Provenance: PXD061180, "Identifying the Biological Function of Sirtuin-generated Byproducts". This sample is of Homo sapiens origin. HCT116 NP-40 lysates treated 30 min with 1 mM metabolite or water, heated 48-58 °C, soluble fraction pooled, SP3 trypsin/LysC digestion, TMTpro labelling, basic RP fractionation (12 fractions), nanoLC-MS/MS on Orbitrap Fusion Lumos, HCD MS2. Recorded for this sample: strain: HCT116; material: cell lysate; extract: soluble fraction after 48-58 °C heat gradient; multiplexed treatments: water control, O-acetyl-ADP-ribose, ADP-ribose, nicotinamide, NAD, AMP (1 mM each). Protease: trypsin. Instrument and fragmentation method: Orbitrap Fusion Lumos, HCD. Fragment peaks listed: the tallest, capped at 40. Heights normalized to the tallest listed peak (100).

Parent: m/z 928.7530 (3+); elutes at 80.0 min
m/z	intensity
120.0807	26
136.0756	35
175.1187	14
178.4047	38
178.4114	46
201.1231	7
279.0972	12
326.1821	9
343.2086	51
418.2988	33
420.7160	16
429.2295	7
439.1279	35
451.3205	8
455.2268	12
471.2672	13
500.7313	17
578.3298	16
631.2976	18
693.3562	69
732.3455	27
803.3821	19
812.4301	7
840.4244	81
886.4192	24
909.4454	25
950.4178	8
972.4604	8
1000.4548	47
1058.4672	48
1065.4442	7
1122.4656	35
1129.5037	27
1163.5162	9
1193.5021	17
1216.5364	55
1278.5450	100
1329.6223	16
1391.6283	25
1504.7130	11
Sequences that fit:
1) (+304.21)-IC(+57.02)DFC(+57.02)YDLLSAGDM(+15.99)ATC(+57.02)QPAR (confident)
Calculated monoisotopic mass: 2783.2348 Da; Precursor error: +0.9 ppm; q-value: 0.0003; Source protein: Pleckstrin homology domain-containing family F member 2 (PLEKHF2, Q9H8W4); Residues: 203-223; Residues whose order the peaks leave open: P19-A20
Peak labels:
120.0807	26	imm F
136.0756	35	imm Y
175.1187	14	y1
178.4047	38	?
178.4114	46	?
201.1231	7	internal LS
279.0972	12	internal YD
326.1821	9	y3-NH3
343.2086	51	y3
418.2988	33	b1
420.7160	16	?
429.2295	7	?
439.1279	35	internal C(+57.02)YD
451.3205	8	?
455.2268	12	?
471.2672	13	y4
500.7313	17	?
578.3298	16	b2
631.2976	18	y5
693.3562	69	b3
732.3455	27	y6
803.3821	19	y7
812.4301	7	a4
840.4244	81	b4
886.4192	24	y8-CH4SO
909.4454	25	?
950.4178	8	y8
972.4604	8	a5
1000.4548	47	b5
1058.4672	48	y10-CH4SO
1065.4442	7	y9
1122.4656	35	y10
1129.5037	27	y11-CH4SO
1163.5162	9	b6
1193.5021	17	y11
1216.5364	55	y12-CH4SO
1278.5450	100	b7
1329.6223	16	y13-CH4SO
1391.6283	25	b8
1504.7130	11	b9